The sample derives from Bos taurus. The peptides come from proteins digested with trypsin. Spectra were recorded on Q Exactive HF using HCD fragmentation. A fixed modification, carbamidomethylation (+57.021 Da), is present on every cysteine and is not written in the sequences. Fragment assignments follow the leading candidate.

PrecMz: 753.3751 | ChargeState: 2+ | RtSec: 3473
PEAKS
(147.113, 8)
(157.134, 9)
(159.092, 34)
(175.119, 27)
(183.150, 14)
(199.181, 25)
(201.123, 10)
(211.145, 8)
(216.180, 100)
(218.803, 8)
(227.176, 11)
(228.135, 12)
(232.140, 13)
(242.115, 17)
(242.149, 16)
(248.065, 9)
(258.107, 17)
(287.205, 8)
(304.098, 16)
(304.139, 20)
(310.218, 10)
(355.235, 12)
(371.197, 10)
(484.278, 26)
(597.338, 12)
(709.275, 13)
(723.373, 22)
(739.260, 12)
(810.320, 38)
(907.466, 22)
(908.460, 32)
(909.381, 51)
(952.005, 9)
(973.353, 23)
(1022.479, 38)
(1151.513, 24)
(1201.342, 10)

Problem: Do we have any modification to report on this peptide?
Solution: No reportable modification.

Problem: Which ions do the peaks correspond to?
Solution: y1 175.119, a2 199.181, b2 227.176, b3 355.235, b4 484.278, y5 709.275, y6 810.320, y7 909.381, y8 1022.479, y9 1151.513

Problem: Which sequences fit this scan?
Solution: LLQEIVTQCMDR - very high

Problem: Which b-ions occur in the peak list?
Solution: b2, b3 and b4.

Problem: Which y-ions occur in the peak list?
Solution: y1, y5, y6, y7, y8 and y9.

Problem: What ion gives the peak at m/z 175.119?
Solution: m/z 175.119 is assigned as y1, that is, the last residue (R), charge 1+.